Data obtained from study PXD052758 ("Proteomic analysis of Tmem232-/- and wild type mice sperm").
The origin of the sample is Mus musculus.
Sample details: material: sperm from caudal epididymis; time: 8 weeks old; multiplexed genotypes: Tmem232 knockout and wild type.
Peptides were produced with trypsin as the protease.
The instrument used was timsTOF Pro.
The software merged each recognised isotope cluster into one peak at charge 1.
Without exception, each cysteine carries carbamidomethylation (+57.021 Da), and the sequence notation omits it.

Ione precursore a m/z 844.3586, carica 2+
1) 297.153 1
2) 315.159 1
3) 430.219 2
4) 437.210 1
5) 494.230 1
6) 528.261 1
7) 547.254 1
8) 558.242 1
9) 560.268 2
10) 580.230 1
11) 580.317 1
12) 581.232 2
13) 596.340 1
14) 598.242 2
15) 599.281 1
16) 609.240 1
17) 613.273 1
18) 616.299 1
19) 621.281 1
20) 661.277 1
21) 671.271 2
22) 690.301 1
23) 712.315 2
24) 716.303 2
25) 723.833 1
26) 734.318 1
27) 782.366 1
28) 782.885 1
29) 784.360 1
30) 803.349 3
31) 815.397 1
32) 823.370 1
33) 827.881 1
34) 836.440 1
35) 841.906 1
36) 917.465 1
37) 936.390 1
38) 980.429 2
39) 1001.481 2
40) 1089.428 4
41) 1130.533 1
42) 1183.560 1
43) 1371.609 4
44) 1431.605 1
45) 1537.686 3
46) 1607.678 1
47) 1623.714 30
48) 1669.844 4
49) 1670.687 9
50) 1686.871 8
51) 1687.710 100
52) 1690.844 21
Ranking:
  NSLQDQLDEEM[Oxidation]EAK + a sodium ion in place of a proton (+21.982 Da) (site open) [0.40]
Fragment assignments:
1) 297.153 1 (b3-H2O)
2) 315.159 1 (unassigned)
3) 430.219 2 (unassigned)
4) 437.210 1 (unassigned)
5) 494.230 1 (y4)
6) 528.261 1 (unassigned)
7) 547.254 1 (unassigned)
8) 558.242 1 (unassigned)
9) 560.268 2 (unassigned)
10) 580.230 1 (b5)
11) 580.317 1 (unassigned)
12) 581.232 2 (unassigned)
13) 596.340 1 (unassigned)
14) 598.242 2 (unassigned)
15) 599.281 1 (unassigned)
16) 609.240 1 (unassigned)
17) 613.273 1 (unassigned)
18) 616.299 1 (unassigned)
19) 621.281 1 (unassigned)
20) 661.277 1 (unassigned)
21) 671.271 2 (unassigned)
22) 690.301 1 (unassigned)
23) 712.315 2 (unassigned)
24) 716.303 2 (unassigned)
25) 723.833 1 (unassigned)
26) 734.318 1 (unassigned)
27) 782.366 1 (unassigned)
28) 782.885 1 (unassigned)
29) 784.360 1 (unassigned)
30) 803.349 3 (unassigned)
31) 815.397 1 (unassigned)
32) 823.370 1 (unassigned)
33) 827.881 1 (unassigned)
34) 836.440 1 (unassigned)
35) 841.906 1 (unassigned)
36) 917.465 1 (unassigned)
37) 936.390 1 (b8)
38) 980.429 2 (y8)
39) 1001.481 2 (unassigned)
40) 1089.428 4 (unassigned)
41) 1130.533 1 (unassigned)
42) 1183.560 1 (unassigned)
43) 1371.609 4 (unassigned)
44) 1431.605 1 (unassigned)
45) 1537.686 3 (unassigned)
46) 1607.678 1 (unassigned)
47) 1623.714 30 (unassigned)
48) 1669.844 4 (unassigned)
49) 1670.687 9 (unassigned)
50) 1686.871 8 (unassigned)
51) 1687.710 100 (prec)
52) 1690.844 21 (unassigned)